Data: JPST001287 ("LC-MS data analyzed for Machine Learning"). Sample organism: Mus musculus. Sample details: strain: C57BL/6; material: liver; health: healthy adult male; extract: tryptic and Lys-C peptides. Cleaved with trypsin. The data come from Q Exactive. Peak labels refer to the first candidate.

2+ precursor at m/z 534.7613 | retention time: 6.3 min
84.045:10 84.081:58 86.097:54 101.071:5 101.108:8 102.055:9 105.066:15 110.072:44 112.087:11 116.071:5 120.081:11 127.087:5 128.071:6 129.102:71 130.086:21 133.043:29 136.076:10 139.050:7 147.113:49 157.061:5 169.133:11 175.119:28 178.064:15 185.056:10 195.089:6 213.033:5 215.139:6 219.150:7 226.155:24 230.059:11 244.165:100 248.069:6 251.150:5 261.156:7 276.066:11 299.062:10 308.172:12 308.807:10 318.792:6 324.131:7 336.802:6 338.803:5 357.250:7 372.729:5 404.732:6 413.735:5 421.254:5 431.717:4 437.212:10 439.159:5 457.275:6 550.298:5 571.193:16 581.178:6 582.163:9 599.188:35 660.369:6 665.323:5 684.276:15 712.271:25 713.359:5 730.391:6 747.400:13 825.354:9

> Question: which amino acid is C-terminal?
Lysine [K].

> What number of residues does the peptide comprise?
9 residues.

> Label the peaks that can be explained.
{"147.113": "y1 +K", "244.165": "y2 +P", "357.250": "y3 +I", "276.066": "b2 +C(cam)D", "599.188": "b5 +EGH", "712.271": "b6 +I", "825.354": "b7 +I", "129.102": "y1-H2O", "130.086": "y1-NH3", "226.155": "y2-H2O", "581.178": "b5-H2O", "133.043": "a1", "248.069": "a2", "571.193": "a5", "684.276": "a6", "195.089": "GH internal", "251.150": "HI internal", "308.172": "GHI internal", "324.131": "EGH internal", "421.254": "GHII internal", "437.212": "EGHI internal", "439.159": "DEGH internal", "84.045": "immonium E-H2O", "84.081": "immonium K-NH3", "86.097": "immonium L/I", "101.108": "immonium K", "102.055": "immonium E", "110.072": "immonium H"}

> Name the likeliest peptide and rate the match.
1. C(cam)DEGHIIPK, probability 0.98